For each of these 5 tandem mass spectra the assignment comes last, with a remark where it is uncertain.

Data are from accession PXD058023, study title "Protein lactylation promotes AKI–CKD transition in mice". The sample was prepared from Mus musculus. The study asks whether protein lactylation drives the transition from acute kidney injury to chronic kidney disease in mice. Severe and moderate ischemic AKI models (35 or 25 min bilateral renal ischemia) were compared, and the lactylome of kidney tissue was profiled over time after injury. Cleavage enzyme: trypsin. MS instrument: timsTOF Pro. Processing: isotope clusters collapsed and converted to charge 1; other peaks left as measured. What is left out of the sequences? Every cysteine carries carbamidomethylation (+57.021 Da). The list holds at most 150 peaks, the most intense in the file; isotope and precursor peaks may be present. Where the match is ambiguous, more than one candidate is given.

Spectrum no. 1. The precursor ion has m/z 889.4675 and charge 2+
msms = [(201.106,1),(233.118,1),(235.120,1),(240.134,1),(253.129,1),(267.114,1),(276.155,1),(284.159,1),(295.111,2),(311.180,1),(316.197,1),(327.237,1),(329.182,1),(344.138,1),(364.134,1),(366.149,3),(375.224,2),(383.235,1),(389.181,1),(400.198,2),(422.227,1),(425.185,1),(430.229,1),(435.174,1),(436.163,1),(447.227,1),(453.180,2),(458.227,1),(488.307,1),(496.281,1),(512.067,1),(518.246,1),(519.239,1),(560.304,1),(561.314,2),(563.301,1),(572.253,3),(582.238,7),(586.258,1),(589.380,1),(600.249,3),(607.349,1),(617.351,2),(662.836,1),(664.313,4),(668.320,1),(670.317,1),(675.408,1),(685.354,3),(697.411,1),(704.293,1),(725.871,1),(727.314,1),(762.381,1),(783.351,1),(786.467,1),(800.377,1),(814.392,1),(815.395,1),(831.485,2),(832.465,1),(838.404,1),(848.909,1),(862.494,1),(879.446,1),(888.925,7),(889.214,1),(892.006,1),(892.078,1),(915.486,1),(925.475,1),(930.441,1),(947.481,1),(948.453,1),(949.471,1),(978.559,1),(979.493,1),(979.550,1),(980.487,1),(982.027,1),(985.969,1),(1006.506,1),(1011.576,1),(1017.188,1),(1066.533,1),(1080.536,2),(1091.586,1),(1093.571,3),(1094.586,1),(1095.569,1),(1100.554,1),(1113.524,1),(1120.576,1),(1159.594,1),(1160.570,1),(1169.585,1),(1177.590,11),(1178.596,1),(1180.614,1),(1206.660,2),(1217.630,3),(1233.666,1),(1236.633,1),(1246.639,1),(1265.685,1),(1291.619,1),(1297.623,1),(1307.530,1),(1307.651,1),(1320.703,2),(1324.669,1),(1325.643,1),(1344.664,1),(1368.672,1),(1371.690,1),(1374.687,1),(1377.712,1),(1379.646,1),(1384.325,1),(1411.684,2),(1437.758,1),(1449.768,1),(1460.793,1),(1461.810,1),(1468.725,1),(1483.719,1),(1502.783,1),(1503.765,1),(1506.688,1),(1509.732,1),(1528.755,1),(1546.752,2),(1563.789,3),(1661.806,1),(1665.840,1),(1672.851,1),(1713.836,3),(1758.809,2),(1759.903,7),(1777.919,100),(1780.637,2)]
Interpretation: LTNENLDFK(+86.04)ELVEK
Chance of being right: 40%
Competing matches: another sequence or form, 60%
Matched peaks: 276.16: y2, 329.18: b3, 375.22: y3, 430.23: a4, 458.23: b4, 488.31: y4, 617.35: y5, 668.32: b6-NH3, 685.35: b6, 783.35: b7-NH3, 800.38: b7, 831.49: y6, 978.56: y7, 1093.57: y8, 1206.66: y9, 1320.70: y10, 1449.77: y11, 1502.78: b12, 1546.75: y12-NH3, 1563.79: y12, 1777.92: parent

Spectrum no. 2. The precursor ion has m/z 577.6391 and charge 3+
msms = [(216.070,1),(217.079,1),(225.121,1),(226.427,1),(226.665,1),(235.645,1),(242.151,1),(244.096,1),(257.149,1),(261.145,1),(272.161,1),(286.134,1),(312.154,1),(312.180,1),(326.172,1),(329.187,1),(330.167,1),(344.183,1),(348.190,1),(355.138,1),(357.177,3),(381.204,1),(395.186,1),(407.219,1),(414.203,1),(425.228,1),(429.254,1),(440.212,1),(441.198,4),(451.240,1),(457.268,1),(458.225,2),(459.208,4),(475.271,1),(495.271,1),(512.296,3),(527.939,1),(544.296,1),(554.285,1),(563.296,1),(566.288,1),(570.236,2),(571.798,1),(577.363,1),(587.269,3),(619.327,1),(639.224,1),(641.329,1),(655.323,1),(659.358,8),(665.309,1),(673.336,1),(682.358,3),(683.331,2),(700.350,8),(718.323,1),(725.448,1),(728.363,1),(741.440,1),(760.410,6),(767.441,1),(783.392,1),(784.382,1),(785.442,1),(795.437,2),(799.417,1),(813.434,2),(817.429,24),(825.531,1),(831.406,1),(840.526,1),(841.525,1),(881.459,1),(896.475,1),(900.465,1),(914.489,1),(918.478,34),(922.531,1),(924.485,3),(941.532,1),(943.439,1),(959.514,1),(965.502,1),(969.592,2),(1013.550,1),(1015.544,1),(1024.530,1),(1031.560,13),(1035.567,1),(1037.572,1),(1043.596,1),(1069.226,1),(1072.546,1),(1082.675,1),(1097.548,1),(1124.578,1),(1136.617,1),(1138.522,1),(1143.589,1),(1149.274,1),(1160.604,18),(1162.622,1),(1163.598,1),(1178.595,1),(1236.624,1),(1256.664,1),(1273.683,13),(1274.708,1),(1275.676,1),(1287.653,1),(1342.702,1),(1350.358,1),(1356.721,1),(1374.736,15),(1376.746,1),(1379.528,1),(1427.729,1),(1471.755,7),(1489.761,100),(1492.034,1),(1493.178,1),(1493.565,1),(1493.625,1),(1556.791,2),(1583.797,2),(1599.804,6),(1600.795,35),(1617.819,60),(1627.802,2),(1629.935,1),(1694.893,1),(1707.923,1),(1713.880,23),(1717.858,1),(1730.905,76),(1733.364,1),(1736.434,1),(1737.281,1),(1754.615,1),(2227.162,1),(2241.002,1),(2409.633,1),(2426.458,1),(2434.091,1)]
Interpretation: IQDTIEITGTFK(+72.02)HR
Chance of being right: 90%
Matched peaks: 217.08: int DT, 225.12: b2-NH3, 242.15: b2, 272.16: int ITG, 312.15: int DTI-H2O, 312.18: y2, 326.17: int TIE-H2O, 330.17: int DTI, 344.18: int TIE, 348.19: int FK(+72.02), 357.18: b3, 440.21: b4-H2O, 441.20: b4-NH3, 457.27: int TIEI, 458.23: b4, 459.21: int DTIE, 495.27: y3-NH3, 512.30: y3, 554.29: b5-NH3, 571.80: y9-H2O++, 659.36: y4, 700.35: b6, 760.41: y5, 785.44: a7, 799.42: y6-H2O, 813.43: b7, 817.43: y6, 896.48: b8-H2O, 900.47: y7-H2O, 914.49: b8, 918.48: y7, 1013.55: y8-H2O, 1031.56: y8, 1072.55: b10, 1160.60: y9, 1256.66: y10-NH3, 1273.68: y10, 1356.72: y11-H2O, 1374.74: y11, 1471.76: y12-H2O, 1489.76: y12, 1556.79: b13, 1599.80: y13-H2O, 1600.80: y13-NH3, 1617.82: y13, 1730.91: parent

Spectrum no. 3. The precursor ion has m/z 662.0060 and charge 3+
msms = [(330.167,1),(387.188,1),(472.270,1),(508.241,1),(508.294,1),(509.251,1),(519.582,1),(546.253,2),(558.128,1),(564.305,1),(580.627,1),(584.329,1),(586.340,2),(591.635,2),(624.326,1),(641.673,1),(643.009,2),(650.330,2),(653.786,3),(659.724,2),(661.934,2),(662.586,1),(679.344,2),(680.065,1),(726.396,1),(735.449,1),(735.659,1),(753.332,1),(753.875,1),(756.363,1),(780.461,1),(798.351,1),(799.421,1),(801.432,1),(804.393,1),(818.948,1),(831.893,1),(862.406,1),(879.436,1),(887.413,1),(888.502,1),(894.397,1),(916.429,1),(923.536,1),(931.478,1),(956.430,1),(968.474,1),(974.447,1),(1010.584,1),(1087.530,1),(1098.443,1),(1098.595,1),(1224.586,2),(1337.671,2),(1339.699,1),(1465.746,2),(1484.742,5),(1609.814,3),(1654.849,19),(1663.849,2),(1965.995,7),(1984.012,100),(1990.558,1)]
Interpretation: DK(+86.04)GIFLHLSNQHEFGR
Chance of being right: 40%
Competing matches: another sequence or form, 60%
Matched peaks: 330.17: b2, 387.19: b3, 799.42: y13++, 887.41: y7, 956.43: y8-H2O, 974.45: y8, 1087.53: y9, 1224.59: y10, 1337.67: y11, 1339.70: b11, 1484.74: y12, 1654.85: y14, 1984.01: parent

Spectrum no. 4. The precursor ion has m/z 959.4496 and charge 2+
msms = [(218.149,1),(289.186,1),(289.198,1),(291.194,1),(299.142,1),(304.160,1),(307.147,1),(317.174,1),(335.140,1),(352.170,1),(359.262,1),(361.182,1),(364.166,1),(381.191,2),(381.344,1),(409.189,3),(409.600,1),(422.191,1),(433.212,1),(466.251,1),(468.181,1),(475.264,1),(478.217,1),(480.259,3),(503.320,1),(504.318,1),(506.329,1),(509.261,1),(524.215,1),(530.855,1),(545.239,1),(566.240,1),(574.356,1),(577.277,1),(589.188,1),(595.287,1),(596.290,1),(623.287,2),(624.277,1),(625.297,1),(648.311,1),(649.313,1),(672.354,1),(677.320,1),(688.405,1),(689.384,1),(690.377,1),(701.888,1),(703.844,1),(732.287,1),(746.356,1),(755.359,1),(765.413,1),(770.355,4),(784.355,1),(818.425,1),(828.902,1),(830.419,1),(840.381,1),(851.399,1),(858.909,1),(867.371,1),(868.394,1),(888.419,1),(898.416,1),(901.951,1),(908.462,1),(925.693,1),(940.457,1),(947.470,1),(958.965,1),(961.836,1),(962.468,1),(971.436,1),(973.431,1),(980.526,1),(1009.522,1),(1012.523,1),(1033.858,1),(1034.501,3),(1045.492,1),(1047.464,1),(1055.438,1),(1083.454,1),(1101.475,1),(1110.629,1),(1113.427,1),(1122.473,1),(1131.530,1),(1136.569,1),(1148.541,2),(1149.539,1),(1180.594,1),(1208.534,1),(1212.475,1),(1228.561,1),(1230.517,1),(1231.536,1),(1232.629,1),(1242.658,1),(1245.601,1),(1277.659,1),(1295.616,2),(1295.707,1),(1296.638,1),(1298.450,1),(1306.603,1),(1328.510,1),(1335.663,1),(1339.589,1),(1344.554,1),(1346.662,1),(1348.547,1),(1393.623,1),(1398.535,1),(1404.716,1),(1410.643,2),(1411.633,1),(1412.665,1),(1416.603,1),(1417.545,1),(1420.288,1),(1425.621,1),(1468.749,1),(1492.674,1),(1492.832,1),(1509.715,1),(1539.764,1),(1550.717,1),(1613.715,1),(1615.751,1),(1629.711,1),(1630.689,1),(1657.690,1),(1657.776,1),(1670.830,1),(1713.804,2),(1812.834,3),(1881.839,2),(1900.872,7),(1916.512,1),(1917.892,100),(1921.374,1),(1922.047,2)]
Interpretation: GFGFVDFNSEEDAK(+86.04)AAK
Chance of being right: 85%
Competing matches: another sequence or form, 15%
Matched peaks: 218.15: y2, 289.19: y3, 381.19: a4, 409.19: b4, 503.32: y4, 574.36: y5, 595.29: a6, 623.29: b6, 648.31: y11++, 672.35: y6-NH3, 689.38: y6, 746.36: y13-H2O++, 755.36: y13++, 770.36: b7, 818.43: y7, 828.90: y14++, 867.37: b8-NH3, 947.47: y8, 971.44: b9, 1034.50: y9, 1083.45: b10-NH3, 1131.53: y10-NH3, 1148.54: y10, 1149.54: y10 13C, 1212.48: b11-NH3, 1295.62: y11, 1344.55: b12, 1393.62: y12-NH3, 1410.64: y12, 1492.67: y13-NH3, 1509.72: y13, 1629.71: b14, 1713.80: y15, 1917.89: parent

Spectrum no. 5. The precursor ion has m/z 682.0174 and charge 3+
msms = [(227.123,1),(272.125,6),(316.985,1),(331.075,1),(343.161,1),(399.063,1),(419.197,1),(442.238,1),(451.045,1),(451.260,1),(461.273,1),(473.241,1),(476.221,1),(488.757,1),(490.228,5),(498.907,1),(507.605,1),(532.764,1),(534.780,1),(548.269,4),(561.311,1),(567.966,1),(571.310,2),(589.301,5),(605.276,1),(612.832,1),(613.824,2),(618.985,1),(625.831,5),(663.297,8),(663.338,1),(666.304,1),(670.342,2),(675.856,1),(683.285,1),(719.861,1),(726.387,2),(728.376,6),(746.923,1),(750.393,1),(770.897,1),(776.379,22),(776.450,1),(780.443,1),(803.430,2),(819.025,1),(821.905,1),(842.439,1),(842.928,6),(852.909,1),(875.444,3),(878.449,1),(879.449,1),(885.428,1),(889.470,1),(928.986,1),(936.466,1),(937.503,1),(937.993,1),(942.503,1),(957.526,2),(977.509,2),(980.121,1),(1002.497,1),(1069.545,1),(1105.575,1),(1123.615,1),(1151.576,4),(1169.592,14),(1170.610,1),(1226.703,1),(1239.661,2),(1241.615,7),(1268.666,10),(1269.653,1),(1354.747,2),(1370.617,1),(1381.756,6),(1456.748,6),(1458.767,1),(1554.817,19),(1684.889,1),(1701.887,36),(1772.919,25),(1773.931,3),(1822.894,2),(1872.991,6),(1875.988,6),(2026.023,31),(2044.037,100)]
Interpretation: GDVAFVK(+86.04)HQTVLDNTEGK
Chance of being right: 90%
Matched peaks: 272.13: b3, 343.16: b4, 488.76: y9++, 490.23: b5, 534.78: b9++, 548.27: y5, 589.30: b6, 625.83: b11-H2O++, 663.30: y6, 719.86: y12-NH3++, 728.38: y12++, 776.38: y7, 803.43: b7, 842.44: y14-H2O++, 842.93: y14-NH3++, 875.44: y8, 878.45: y15-NH3++, 1151.58: b10-H2O, 1169.59: b10, 1241.62: y11, 1268.67: b11, 1381.76: b12, 1554.82: y13, 1701.89: y14, 1772.92: y15, 1773.93: y15 13C, 1822.89: b16-H2O, 2044.04: parent